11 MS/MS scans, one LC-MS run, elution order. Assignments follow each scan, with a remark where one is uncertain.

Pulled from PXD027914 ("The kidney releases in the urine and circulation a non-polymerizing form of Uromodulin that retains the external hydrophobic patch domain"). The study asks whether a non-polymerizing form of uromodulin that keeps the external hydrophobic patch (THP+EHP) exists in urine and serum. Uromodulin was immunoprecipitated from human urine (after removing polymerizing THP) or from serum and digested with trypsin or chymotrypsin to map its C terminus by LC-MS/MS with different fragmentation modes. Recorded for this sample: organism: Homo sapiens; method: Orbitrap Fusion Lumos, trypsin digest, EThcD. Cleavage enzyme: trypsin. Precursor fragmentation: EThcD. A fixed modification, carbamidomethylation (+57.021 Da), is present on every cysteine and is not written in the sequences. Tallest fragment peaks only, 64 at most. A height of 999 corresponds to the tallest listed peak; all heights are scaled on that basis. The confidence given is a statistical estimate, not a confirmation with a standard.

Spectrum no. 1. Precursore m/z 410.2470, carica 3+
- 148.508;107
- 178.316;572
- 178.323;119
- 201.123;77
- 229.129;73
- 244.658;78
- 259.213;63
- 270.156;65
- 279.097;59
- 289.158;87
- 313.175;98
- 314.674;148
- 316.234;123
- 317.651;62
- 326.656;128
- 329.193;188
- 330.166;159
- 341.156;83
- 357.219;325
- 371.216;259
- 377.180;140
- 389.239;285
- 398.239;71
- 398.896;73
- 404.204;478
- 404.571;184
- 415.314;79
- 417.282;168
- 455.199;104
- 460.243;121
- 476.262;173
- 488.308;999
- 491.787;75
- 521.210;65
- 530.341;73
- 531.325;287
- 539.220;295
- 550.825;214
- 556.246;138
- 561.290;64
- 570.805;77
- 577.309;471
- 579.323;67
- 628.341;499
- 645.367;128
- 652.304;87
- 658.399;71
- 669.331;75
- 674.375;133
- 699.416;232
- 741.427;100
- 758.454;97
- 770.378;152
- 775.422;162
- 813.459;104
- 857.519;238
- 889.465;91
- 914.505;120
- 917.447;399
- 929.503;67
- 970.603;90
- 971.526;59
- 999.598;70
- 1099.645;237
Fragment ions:
| m/z | ion |
|---|---|
| 389.239 | y3+ |
| 488.308 | y4+ |
| 244.658 | y4++ |
| 699.416 | z6+ |
| 813.459 | z7+ |
| 914.505 | z8+ |
| 971.526 | z9+ |
| 628.341 | b6+ |
| 314.674 | b6++ |
| 741.427 | b7+ |
| 371.216 | b7++ |
| 259.213 | c2+ |
| 316.234 | c3+ |
| 417.282 | c4+ |
| 531.325 | c5+ |
| 645.367 | c6+ |
| 758.454 | c7+ |
| 857.519 | c8+ |
| 970.603 | c9+ |
| 1099.645 | c10+ |
| 404.571 | precursor-NH3+++ |
Top candidate: KLGTNNIVLEK - confident, 99%
Modifications: none; Mass error: +0.4 ppm; Share of listed intensity explained: 42%; Observed mass: 1227.719 Da

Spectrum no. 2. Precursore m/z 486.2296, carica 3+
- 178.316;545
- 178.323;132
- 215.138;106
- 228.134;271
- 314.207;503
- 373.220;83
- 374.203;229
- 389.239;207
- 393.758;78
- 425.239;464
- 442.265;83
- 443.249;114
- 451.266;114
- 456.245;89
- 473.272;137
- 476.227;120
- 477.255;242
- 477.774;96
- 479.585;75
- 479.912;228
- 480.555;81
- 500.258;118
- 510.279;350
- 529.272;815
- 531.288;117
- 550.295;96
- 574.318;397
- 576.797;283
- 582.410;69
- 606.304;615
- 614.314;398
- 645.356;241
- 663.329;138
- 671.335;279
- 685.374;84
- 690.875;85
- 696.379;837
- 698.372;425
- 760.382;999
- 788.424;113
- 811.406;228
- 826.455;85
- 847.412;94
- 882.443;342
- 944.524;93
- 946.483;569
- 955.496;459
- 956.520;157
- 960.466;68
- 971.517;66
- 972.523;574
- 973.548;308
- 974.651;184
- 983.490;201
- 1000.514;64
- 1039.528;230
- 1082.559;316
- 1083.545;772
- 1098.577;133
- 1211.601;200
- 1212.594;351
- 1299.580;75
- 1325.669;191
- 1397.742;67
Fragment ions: none made
Top candidate: no peptide assigned
Observed mass: 1455.667 Da

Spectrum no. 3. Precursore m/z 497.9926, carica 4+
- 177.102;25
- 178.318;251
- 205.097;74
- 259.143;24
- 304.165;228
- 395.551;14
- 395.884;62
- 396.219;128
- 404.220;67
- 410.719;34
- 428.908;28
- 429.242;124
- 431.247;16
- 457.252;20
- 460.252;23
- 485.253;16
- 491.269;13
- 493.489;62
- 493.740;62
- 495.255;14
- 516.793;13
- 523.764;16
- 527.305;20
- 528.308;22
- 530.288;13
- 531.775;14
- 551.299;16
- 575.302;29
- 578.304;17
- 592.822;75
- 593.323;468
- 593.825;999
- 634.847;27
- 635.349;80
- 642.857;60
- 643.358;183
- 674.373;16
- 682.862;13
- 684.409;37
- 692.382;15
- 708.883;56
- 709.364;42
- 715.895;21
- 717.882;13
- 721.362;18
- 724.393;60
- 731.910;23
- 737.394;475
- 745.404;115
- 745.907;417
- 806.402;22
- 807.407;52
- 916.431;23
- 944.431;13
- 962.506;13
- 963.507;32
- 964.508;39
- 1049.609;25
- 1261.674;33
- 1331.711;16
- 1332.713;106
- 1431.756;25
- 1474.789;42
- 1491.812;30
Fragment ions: none made
Top candidate: unassigned
Observed mass: 1987.941 Da

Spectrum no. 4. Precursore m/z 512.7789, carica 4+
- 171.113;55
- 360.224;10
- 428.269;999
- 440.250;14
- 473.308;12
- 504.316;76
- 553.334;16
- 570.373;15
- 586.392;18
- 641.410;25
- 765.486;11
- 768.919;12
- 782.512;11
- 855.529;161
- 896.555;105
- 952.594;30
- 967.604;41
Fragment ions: none made
Top candidate: none found
Observed mass: 2047.086 Da
Part of the spectrum fits: GIPTALIVNK (2+), giving b2+ 171.113, y3+ 360.224, b5+ 440.250, y4+ 473.308, b6+ 553.334, y5+ 586.392, b8+ 765.486, y8+ 855.529

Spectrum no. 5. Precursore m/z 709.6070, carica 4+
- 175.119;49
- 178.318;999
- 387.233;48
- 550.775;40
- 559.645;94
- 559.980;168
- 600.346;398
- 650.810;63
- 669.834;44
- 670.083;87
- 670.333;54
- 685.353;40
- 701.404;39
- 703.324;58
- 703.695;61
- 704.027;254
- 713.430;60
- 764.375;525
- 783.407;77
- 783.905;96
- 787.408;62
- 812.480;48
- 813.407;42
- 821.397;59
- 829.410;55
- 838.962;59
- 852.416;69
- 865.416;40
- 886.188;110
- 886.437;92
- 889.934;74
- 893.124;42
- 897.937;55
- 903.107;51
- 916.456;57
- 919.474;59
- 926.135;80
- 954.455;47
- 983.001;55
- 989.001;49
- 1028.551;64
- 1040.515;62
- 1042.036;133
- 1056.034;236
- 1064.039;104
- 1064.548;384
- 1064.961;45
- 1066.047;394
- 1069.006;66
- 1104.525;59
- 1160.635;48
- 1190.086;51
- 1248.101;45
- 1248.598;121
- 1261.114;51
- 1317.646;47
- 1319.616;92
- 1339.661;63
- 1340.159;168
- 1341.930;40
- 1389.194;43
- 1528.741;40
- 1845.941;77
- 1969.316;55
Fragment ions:
| m/z | ion |
|---|---|
| 175.119 | y1+ |
| 829.410 | y15++ |
| 897.937 | y16++ |
| 821.397 | z15++ |
| 889.934 | z16++ |
| 954.455 | z17++ |
| 701.404 | c5+ |
| 783.407 | c13++ |
| 983.001 | c16++ |
| 1040.515 | c17++ |
| 1190.086 | c20++ |
| 1339.661 | c23++ |
| 783.905 | c13++ M+1 |
| 1340.159 | c23++ M+1 |
Top candidate: IWLRDIDEHTPATDRQDEIGDLAR - possible, 40%; else IWLRDIDEHTPATDRQDEIGDIAR - possible, 40%
Observed mass: 2834.399 Da

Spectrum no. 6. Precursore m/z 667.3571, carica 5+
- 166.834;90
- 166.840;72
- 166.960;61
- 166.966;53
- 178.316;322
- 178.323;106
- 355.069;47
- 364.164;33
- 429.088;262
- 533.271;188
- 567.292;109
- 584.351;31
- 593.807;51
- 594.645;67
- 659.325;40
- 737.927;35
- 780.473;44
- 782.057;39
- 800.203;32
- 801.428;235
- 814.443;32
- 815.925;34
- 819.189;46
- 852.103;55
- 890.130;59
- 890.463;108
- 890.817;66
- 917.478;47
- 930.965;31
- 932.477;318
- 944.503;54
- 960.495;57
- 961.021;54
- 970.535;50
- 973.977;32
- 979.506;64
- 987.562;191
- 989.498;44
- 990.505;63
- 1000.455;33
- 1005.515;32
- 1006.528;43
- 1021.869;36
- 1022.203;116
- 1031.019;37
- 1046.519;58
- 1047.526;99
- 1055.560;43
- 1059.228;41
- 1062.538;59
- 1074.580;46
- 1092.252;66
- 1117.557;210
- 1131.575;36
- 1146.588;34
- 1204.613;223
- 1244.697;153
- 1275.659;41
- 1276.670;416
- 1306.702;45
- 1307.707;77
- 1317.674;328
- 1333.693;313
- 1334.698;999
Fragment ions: none made
Top candidate: unassigned
Observed mass: 3331.749 Da
Part of the spectrum fits: SIAGGFPLAGVCGK (2+), giving y3+ 364.164, b6+ 533.271, y8+ 801.428, b9+ 814.443, b11+ 970.535, y10+ 1005.515, y11+ 1062.538

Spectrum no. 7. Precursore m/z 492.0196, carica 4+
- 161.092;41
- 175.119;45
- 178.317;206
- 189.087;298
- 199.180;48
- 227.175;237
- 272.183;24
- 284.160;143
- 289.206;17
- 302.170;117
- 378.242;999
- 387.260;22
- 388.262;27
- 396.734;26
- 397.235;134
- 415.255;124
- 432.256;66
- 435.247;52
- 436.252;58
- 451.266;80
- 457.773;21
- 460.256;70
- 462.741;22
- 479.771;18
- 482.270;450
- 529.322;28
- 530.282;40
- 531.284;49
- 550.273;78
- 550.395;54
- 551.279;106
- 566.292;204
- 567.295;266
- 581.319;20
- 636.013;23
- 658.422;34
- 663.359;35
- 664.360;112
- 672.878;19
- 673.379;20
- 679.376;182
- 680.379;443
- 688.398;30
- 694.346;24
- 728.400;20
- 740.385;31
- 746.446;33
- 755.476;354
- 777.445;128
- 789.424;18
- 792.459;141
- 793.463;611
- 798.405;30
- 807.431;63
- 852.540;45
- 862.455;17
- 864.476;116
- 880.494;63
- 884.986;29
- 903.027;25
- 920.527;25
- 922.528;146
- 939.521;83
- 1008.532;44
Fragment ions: none made
Top candidate: unknown
Observed mass: 1964.049 Da

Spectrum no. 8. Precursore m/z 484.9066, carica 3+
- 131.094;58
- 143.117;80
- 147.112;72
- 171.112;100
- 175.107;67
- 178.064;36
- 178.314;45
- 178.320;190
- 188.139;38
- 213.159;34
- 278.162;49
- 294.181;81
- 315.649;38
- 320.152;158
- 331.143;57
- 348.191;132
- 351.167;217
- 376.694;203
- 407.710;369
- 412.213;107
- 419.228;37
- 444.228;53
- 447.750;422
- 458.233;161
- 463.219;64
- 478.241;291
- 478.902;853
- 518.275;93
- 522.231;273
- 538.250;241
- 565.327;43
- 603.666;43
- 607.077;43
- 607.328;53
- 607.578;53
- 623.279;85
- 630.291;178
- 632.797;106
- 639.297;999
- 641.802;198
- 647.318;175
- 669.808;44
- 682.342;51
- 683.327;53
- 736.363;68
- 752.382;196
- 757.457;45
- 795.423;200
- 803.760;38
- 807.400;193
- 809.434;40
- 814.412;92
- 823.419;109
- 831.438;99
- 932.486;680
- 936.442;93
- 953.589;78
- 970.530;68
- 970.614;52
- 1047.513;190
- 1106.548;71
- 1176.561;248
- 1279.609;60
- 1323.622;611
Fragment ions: none made
Top candidate: not identified
Observed mass: 1451.698 Da

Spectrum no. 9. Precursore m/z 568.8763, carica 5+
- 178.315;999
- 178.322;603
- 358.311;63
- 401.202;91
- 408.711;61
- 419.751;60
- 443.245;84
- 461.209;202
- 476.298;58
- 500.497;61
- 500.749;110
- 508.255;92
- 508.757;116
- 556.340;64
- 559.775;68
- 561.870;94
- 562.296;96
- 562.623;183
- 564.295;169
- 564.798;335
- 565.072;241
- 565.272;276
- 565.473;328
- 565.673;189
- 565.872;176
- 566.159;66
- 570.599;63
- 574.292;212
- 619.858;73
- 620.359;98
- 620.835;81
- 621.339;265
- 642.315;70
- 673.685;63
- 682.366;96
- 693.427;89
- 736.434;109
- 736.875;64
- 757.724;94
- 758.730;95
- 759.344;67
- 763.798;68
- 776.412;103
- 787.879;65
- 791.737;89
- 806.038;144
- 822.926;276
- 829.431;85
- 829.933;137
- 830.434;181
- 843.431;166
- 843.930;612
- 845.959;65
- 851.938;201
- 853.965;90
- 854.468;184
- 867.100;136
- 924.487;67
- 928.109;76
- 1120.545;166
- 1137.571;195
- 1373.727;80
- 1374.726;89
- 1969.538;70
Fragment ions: none made
Top candidate: none found
Observed mass: 2839.345 Da

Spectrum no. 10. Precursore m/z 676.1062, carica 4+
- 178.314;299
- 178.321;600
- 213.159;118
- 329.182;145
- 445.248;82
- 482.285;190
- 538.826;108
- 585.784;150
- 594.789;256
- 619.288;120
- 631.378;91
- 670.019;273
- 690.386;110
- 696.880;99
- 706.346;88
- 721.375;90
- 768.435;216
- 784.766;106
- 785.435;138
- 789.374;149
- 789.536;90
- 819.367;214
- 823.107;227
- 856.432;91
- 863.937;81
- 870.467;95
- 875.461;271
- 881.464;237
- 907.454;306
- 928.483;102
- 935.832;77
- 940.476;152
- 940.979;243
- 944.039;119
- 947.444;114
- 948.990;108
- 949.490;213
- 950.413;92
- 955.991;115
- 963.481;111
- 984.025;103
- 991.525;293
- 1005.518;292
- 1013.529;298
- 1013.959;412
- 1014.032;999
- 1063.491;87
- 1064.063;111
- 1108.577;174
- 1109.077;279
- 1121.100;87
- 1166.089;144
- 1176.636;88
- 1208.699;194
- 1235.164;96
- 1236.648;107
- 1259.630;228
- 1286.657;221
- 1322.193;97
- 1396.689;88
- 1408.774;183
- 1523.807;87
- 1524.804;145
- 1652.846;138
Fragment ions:
| m/z | ion |
|---|---|
| 721.375 | z7+ |
| 870.467 | z17++ |
| 1176.636 | z23++ |
| 784.766 | z23+++ |
| 823.107 | z24+++ |
| 690.386 | c6+ |
| 963.481 | c9+ |
| 955.991 | c18++ |
| 991.525 | c19++ |
| 1108.577 | c21++ |
| 1166.089 | c22++ |
| 1286.657 | c25++ |
| 881.464 | b17-H2O++ |
| 1109.077 | c21++ M+1 |
Top candidate: MSDILLSADHASQLALINAHPDLAGK - probable, 90%
Modifications: none; Mass error: +1.9 ppm; Share of listed intensity explained: 20%; Observed mass: 2700.396 Da

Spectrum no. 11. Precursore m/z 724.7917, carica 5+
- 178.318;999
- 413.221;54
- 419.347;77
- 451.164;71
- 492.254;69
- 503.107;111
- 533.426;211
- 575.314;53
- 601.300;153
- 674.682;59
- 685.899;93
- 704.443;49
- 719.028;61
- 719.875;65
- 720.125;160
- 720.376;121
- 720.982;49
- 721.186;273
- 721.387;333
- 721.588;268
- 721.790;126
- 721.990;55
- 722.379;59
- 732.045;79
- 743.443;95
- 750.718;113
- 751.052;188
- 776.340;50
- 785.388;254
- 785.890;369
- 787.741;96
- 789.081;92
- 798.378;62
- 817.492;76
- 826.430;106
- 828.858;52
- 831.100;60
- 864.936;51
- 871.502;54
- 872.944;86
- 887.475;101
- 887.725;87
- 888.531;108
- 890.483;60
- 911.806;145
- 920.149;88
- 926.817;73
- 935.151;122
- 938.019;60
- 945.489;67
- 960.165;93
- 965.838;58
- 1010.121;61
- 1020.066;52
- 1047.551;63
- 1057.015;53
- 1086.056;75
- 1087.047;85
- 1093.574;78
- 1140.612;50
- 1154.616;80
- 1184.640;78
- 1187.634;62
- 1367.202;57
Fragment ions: none made
Top candidate: no peptide assigned
Observed mass: 3618.922 Da